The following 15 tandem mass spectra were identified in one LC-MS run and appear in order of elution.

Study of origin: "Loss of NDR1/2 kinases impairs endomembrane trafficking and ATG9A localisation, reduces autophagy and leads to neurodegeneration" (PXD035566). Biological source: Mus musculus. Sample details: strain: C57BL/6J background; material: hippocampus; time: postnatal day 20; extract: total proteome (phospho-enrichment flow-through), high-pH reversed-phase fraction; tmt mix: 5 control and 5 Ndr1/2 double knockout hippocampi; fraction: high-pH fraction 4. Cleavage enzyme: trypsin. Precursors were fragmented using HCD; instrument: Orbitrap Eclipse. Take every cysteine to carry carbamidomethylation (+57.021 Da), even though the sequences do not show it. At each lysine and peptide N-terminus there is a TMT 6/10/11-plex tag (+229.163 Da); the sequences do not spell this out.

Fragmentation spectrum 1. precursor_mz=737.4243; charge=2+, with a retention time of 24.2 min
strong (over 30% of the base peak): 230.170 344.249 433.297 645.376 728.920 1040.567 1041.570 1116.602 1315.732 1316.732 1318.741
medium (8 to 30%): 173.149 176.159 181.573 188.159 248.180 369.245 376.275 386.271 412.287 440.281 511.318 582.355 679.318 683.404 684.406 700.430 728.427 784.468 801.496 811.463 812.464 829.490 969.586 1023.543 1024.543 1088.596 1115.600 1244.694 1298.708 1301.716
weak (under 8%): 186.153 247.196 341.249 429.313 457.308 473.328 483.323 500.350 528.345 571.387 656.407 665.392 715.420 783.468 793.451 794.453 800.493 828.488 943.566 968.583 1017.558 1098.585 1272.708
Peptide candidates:
  RAAATQ(deam)PDGK (confident, 98%)
Cleavages seen: 7 of 9
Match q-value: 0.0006
Source protein: Staphylococcal nuclease domain-containing protein 1 (Snd1, Q78PY7)
Fragment annotation:
- 376.275: y1
- 433.297: y2
- 645.376: y4
- 386.271: b1
- 457.308: b2
- 528.345: b3
- 700.430: b5
- 440.281: b2-NH3
- 511.318: b3-NH3
- 582.355: b4-NH3
- 683.404: b5-NH3
- 811.463: b6-H2O
- 1023.543: b8-H2O
- 429.313: a2
- 500.350: a3
- 230.170: whole tag

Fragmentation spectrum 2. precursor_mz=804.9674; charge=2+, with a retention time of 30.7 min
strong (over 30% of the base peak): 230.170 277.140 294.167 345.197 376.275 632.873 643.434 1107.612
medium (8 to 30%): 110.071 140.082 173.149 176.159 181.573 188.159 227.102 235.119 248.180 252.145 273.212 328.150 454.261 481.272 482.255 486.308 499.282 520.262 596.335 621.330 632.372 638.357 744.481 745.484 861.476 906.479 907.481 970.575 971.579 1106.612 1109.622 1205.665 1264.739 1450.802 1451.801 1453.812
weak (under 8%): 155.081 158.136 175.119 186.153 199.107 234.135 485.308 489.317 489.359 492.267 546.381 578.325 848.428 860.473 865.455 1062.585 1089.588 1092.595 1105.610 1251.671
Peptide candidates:
  DHRPETPGIK picked at isotope +1 (confident, 99%)
Cleavages seen: 8 of 9
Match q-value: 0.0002
Source protein: PH and SEC7 domain-containing protein 3 (Psd3, Q2PFD7)
Fragment annotation:
- 376.275: y1
- 489.359: y2
- 546.381: y3
- 643.434: y4
- 744.481: y5
- 970.575: y7
- 632.372: y9++
- 345.197: b1
- 482.255: b2
- 638.357: b3
- 621.330: b3-NH3
- 454.261: a2
- 328.150: PET internal
- 520.262: HRPE internal
- 110.071: imm. H
- 230.170: whole tag
- 632.873: y9++ iso1
- 745.484: y5 iso1
- 971.579: y7 iso1

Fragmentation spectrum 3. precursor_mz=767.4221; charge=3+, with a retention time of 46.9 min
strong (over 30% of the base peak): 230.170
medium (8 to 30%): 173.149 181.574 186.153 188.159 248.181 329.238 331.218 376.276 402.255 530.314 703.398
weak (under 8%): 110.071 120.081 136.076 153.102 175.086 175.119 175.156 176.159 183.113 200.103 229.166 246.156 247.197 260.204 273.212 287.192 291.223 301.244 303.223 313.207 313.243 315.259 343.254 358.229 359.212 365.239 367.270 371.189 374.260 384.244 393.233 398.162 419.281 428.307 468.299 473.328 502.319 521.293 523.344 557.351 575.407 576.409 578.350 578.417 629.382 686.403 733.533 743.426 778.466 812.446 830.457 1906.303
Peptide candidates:
  TAQVGGSFSGQDSDKK picked at isotope +1 (confident, 99%)
Cleavages seen: 10 of 15
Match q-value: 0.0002
Source protein: Inositol 1,4,5-trisphosphate-gated calcium channel ITPR2 (Itpr2, Q9Z329)
Fragment annotation:
- 376.276: y1
- 733.533: y2
- 367.270: y2++
- 468.299: y4++
- 331.218: b1
- 402.255: b2
- 530.314: b3
- 629.382: b4
- 686.403: b5
- 743.426: b6
- 830.457: b7
- 384.244: b2-H2O
- 812.446: b7-H2O
- 303.223: a1
- 374.260: a2
- 502.319: a3
- 120.081: imm. F
- 230.170: whole tag

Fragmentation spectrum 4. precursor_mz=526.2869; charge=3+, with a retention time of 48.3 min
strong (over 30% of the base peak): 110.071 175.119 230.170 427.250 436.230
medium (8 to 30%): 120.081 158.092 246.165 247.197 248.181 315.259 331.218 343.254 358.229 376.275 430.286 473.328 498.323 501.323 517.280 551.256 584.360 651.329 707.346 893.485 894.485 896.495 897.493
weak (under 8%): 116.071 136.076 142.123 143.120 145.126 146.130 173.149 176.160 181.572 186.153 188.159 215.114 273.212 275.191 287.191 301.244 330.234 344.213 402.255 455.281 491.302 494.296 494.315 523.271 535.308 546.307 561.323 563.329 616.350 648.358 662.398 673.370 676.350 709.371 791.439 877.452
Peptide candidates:
  TVAM(ox)HEVFLQR picked at isotope +1 (confident, 99%)
Cleavages seen: 8 of 10
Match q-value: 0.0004
Source protein: Sorting nexin-32 (Snx32, Q80ZJ7)
Fragment annotation:
- 175.119: y1
- 563.329: y4
- 662.398: y5
- 791.439: y6
- 331.218: b1
- 430.286: b2
- 501.323: b3
- 648.358: b4
- 158.092: y1-NH3
- 546.307: y4-NH3
- 584.360: b4-CH4SO
- 473.328: a3
- 110.071: imm. H
- 120.081: imm. F
- 230.170: whole tag

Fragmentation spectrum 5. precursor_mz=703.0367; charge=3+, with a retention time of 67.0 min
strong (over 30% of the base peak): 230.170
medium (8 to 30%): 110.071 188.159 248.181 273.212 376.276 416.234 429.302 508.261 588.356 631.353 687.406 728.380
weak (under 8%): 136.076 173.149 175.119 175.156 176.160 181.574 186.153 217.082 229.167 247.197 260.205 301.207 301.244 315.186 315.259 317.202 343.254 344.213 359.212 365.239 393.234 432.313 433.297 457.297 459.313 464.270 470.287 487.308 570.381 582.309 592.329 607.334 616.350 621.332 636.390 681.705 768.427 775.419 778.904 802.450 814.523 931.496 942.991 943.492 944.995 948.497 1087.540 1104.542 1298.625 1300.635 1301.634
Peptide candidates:
  YDGKW(kyn)EVDEM(ox)K (fairly confident, 85%)
Cleavages seen: 5 of 10
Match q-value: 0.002
Source protein: Calnexin (Canx, P35564)
Fragment annotation:
- 376.276: y1
- 393.234: b1
- 508.261: b2
- 621.332: b6++
- 728.380: b8++
- 459.313: y2-CH4SO
- 588.356: y3-CH4SO
- 802.450: y5-CH4SO
- 931.496: y6-CH4SO
- 365.239: a1
- 681.705: precursor-CH4SO+++
- 136.076: imm. Y
- 230.170: whole tag

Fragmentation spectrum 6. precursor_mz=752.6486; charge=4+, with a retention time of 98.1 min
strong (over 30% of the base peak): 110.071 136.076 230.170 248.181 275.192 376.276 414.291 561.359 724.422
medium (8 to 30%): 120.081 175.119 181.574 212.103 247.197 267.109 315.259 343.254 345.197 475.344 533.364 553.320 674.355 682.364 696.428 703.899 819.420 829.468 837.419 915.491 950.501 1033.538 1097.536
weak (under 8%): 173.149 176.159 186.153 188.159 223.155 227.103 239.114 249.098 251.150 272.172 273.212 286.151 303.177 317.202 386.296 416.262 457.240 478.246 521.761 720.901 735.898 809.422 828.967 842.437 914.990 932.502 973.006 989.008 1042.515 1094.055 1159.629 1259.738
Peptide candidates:
  LAFYPNQDGDILRDQVLHEHIQR picked at isotope +1 (confident, 98%)
Cleavages seen: 14 of 22
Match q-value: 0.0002
Source protein: GTPase-activating protein and VPS9 domain-containing protein 1 (Gapvd1, Q6PAR5)
Fragment annotation:
- 175.119: y1
- 303.177: y2
- 416.262: y3
- 553.320: y4
- 682.364: y5
- 819.420: y6
- 932.502: y7
- 1159.629: y9
- 828.967: y13++
- 914.990: y15++
- 343.254: b1
- 414.291: b2
- 561.359: b3
- 724.422: b4
- 286.151: y2-NH3
- 315.259: a1
- 386.296: a2
- 533.364: a3
- 696.428: a4
- 212.103: PN internal
- 223.155: LH-CO internal
- 239.114: HE-CO internal
- 249.098: HE-H2O internal
- 251.150: LH internal
- 267.109: HE internal
- 110.071: imm. H
- 120.081: imm. F
- 136.076: imm. Y
- 230.170: whole tag
- 829.468: y13++ iso1
- 915.491: y15++ iso1

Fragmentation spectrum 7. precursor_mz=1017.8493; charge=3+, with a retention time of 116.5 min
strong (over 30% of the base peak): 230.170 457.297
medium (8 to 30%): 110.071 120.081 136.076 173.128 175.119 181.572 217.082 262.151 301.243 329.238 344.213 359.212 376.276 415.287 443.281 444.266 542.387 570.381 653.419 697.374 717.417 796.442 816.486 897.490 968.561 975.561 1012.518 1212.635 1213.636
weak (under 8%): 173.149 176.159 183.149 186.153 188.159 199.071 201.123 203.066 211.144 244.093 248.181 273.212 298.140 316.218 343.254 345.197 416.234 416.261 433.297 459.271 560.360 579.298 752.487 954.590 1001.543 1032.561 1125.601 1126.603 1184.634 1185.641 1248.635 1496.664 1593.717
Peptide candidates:
  VQLM(ox)VTDSELSDQFSIDTVGSHGAIR picked at isotope +1 (confident, 99%)
Cleavages seen: 15 of 25
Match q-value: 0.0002
Source protein: Intermembrane lipid transfer protein VPS13A (Vps13a, Q5H8C4)
Fragment annotation:
- 175.119: y1
- 416.261: y4
- 697.374: y7
- 796.442: y8
- 897.490: y9
- 1012.518: y10
- 1125.601: y11
- 1212.635: y12
- 329.238: b1
- 457.297: b2
- 570.381: b3
- 717.417: b4
- 816.486: b5
- 1032.561: b7
- 1248.635: b9
- 653.419: b4-CH4SO
- 752.487: b5-CH4SO
- 968.561: b7-CH4SO
- 1184.634: b9-CH4SO
- 301.243: a1
- 542.387: a3
- 110.071: imm. H
- 120.081: imm. F
- 230.170: whole tag
- 1126.603: y11 iso1
- 1185.641: b9-CH4SO iso1
- 1213.636: y12 iso1

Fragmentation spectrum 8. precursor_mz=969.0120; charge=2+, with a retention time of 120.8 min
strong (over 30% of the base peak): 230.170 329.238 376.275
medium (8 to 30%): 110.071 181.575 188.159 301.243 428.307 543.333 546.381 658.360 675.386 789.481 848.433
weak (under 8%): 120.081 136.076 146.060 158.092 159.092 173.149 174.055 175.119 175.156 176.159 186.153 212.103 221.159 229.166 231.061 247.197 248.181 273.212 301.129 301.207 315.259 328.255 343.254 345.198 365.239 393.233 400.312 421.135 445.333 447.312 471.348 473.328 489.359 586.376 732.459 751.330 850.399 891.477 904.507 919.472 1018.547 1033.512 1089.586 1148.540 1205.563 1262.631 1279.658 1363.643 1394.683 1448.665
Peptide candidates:
  VVDDW(kyn)ANDGWGLK (fairly confident, 90%)
Cleavages seen: 12 of 12
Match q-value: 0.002
Source protein: Calnexin (Canx, P35564)
Fragment annotation:
- 376.275: y1
- 489.359: y2
- 546.381: y3
- 732.459: y4
- 789.481: y5
- 904.507: y6
- 1018.547: y7
- 1089.586: y8
- 1279.658: y9
- 1394.683: y10
- 329.238: b1
- 428.307: b2
- 543.333: b3
- 658.360: b4
- 848.433: b5
- 919.472: b6
- 1033.512: b7
- 1148.540: b8
- 1205.563: b9
- 1448.665: b11
- 471.348: y2-H2O
- 1262.631: y9-NH3
- 301.243: a1
- 400.312: a2
- 891.477: a6
- 231.061: DD internal
- 301.129: GWG internal
- 421.135: DDW(kyn) internal
- 159.092: imm. W
- 230.170: whole tag

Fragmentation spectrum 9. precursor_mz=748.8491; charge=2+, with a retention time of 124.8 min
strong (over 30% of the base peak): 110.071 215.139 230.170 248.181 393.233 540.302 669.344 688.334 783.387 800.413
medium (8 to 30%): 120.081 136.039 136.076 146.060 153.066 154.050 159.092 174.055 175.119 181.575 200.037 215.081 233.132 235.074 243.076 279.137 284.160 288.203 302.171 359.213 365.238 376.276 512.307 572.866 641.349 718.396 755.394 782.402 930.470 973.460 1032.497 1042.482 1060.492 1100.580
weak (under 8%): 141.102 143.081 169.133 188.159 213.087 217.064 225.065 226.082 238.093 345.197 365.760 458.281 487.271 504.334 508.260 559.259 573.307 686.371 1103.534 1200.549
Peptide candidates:
  YFENW(kyn)SASM(ox)I (fairly confident, 90%)
Cleavages seen: 7 of 9
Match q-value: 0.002
Fragment annotation:
- 279.137: y2
- 393.233: b1
- 540.302: b2
- 669.344: b3
- 783.387: b4
- 973.460: b5
- 1060.492: b6
- 215.139: y2-CH4SO
- 302.171: y3-CH4SO
- 1042.482: b6-H2O
- 1200.549: b8-H2O
- 365.238: a1
- 512.307: a2
- 641.349: a3
- 755.394: a4
- 1032.497: a6
- 120.081: imm. F
- 136.076: imm. Y
- 159.092: imm. W
- 230.170: whole tag

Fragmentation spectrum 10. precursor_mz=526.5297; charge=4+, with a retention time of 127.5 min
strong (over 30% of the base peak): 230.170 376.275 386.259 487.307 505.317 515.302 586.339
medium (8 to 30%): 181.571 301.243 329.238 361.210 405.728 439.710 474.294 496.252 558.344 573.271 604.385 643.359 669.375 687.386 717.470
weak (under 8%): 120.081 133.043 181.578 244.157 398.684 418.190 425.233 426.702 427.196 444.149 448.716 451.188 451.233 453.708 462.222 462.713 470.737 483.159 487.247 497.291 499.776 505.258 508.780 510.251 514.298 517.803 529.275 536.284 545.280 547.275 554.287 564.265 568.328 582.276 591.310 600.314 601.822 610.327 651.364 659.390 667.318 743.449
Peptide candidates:
  VGEATETALTCLVEK, carrying an aluminium ion in place of three protons (+23.958 Da) at an undetermined site (fairly confident, 90%)
Fragment annotation:
- 376.275: y1
- 529.275: y2
- 451.233: y5++
- 329.238: b1
- 386.259: b2
- 515.302: b3
- 586.339: b4
- 687.386: b5
- 610.327: y3-H2O
- 497.291: b3-H2O
- 568.328: b4-H2O
- 669.375: b5-H2O
- 301.243: a1
- 487.307: a3
- 558.344: a4
- 659.390: a5
- 133.043: imm. C(cam)
- 230.170: whole tag

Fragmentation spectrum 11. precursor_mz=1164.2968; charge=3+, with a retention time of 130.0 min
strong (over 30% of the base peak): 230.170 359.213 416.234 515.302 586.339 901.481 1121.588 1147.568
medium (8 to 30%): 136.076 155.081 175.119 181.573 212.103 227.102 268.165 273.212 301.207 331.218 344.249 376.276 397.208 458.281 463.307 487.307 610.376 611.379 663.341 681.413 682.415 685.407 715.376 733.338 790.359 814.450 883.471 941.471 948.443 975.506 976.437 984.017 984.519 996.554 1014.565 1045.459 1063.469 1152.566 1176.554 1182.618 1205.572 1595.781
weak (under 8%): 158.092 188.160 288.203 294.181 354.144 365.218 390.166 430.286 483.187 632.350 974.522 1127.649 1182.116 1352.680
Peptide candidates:
  ADVAVESLIPGLEPPVAQRLPSQTESVTSNR picked at isotope +1 (fairly confident, 90%)
Cleavages seen: 13 of 30
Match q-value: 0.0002
Source protein: AP2-associated protein kinase 1 (Aak1, Q3UHJ0)
Fragment annotation:
- 175.119: y1
- 663.341: y6
- 1205.572: y11
- 984.017: y18++
- 1182.116: y22++
- 301.207: b1
- 416.234: b2
- 515.302: b3
- 586.339: b4
- 685.407: b5
- 814.450: b6
- 901.481: b7
- 1014.565: b8
- 1127.649: b9
- 158.092: y1-NH3
- 975.506: y18-NH3++
- 883.471: b7-H2O
- 996.554: b8-H2O
- 273.212: a1
- 487.307: a3
- 268.165: IPG internal
- 294.181: PPV internal
- 365.218: PPVA internal
- 397.208: PGLE internal
- 230.170: whole tag
- 984.519: y18++ iso1
- 1182.618: y22++ iso1

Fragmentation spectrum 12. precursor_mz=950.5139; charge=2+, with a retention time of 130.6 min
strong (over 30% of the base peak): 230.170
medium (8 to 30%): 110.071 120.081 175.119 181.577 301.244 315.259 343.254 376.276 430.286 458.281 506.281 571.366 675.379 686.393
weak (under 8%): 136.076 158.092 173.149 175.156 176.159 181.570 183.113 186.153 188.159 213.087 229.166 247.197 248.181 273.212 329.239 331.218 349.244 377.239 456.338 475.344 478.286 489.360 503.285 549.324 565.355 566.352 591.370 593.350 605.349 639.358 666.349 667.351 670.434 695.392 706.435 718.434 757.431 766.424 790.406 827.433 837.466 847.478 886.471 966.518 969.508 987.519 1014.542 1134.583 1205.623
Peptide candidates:
  LSYLMEVDEDVK picked at isotope +1 (confident, 99%)
Cleavages seen: 8 of 11
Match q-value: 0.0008
Source protein: Cadherin-9 (Cdh9, P70407)
Fragment annotation:
- 376.276: y1
- 475.344: y2
- 343.254: b1
- 430.286: b2
- 593.350: b3
- 706.435: b4
- 837.466: b5
- 966.518: b6
- 315.259: a1
- 565.355: a3
- 136.076: imm. Y
- 230.170: whole tag

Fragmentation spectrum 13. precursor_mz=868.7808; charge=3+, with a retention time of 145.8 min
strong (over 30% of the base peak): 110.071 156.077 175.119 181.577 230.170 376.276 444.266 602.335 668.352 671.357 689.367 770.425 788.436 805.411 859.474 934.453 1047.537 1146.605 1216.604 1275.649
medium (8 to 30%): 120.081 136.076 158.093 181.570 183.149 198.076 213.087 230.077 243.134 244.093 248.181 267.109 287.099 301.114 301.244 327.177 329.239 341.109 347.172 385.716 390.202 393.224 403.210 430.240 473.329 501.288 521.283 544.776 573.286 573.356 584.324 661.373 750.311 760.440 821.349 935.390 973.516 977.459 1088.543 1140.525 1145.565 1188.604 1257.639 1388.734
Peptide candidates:
  VN(deam)GTSVANDGALEVLEHFQAFR (confident, 99%)
Cleavages seen: 20 of 21
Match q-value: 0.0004
Source protein: Phosphatidylinositol 3,4,5-trisphosphate-dependent Rac exchanger 1 protein (Prex1, Q69ZK0)
Fragment annotation:
- 175.119: y1
- 393.224: y3
- 521.283: y4
- 668.352: y5
- 805.411: y6
- 403.210: y6++
- 934.453: y7
- 1047.537: y8
- 1146.605: y9
- 1275.649: y10
- 1388.734: y11
- 329.239: b1
- 444.266: b2
- 501.288: b3
- 602.335: b4
- 689.367: b5
- 788.436: b6
- 859.474: b7
- 973.516: b8
- 1088.543: b9
- 1145.565: b10
- 1216.604: b11
- 158.093: y1-NH3
- 1257.639: y10-H2O
- 584.324: b4-H2O
- 671.357: b5-H2O
- 770.425: b6-H2O
- 301.244: a1
- 661.373: a5
- 760.440: a6
- 1188.604: a11
- 230.077: ND internal
- 243.134: LE internal
- 244.093: DGA internal
- 267.109: EH internal
- 287.099: NDG internal
- 301.114: AND internal
- 347.172: FQA internal
- 110.071: imm. H
- 120.081: imm. F
- 230.170: whole tag

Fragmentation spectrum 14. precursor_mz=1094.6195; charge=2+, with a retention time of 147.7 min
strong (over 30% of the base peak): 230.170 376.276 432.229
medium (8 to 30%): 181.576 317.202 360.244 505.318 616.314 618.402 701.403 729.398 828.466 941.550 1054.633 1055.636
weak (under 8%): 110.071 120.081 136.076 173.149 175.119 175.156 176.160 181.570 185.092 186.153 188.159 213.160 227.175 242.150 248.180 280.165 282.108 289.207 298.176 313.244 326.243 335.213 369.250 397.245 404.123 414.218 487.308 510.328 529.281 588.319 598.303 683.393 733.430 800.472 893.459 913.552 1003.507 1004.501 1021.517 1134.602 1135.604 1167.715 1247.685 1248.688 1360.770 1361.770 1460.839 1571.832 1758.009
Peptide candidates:
  SDPSIVLLLQCDIQ(deam)K (confident, 99%)
Cleavages seen: 14 of 14
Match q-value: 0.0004
Source protein: Visinin-like protein 1 (Vsnl1, P62761)
Fragment annotation:
- 376.276: y1
- 505.318: y2
- 618.402: y3
- 733.430: y4
- 893.459: y5
- 1021.517: y6
- 1134.602: y7
- 1247.685: y8
- 1360.770: y9
- 317.202: b1
- 432.229: b2
- 529.281: b3
- 616.314: b4
- 729.398: b5
- 828.466: b6
- 941.550: b7
- 1054.633: b8
- 1167.715: b9
- 487.308: y2-H2O
- 1003.507: y6-H2O
- 414.218: b2-H2O
- 598.303: b4-H2O
- 289.207: a1
- 588.319: a4
- 701.403: a5
- 800.472: a6
- 913.552: a7
- 185.092: PS internal
- 213.160: IV internal
- 227.175: LL internal
- 242.150: LQ internal
- 280.165: PSI-H2O internal
- 298.176: PSI internal
- 326.243: IVL internal
- 397.245: PSIV internal
- 404.123: QCD internal
- 510.328: PSIVL internal
- 230.170: whole tag
- 1055.636: b8 iso1
- 1135.604: y7 iso1
- 1248.688: y8 iso1
- 1361.770: y9 iso1

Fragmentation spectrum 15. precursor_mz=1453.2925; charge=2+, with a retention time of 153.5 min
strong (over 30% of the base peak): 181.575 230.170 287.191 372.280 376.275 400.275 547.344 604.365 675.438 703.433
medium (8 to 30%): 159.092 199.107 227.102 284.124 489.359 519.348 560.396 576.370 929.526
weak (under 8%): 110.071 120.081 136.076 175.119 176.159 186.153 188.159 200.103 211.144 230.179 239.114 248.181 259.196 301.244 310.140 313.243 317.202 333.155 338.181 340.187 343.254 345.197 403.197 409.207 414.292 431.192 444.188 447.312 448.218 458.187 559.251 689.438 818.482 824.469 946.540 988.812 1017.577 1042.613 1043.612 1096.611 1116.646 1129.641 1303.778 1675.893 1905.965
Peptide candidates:
  GLFGVPELSTPEGFQVAQEEALK picked at isotope +1 (confident, 99%)
Cleavages seen: 16 of 22
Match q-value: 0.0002
Source protein: Mitochondrial intermediate peptidase (Mipep, A6H611)
Fragment annotation:
- 376.275: y1
- 489.359: y2
- 560.396: y3
- 689.438: y4
- 818.482: y5
- 946.540: y6
- 1017.577: y7
- 1116.646: y8
- 287.191: b1
- 400.275: b2
- 547.344: b3
- 604.365: b4
- 703.433: b5
- 929.526: b7
- 1042.613: b8
- 1129.641: b9
- 259.196: a1
- 372.280: a2
- 519.348: a3
- 576.370: a4
- 675.438: a5
- 199.107: TP internal
- 200.103: AQ internal
- 227.102: PE internal
- 284.124: PEG internal
- 333.155: GFQ internal
- 340.187: PEL internal
- 431.192: PEGF internal
- 458.187: AQEE internal
- 559.251: PEGFQ internal
- 120.081: imm. F
- 230.170: whole tag
- 1043.612: b8 iso1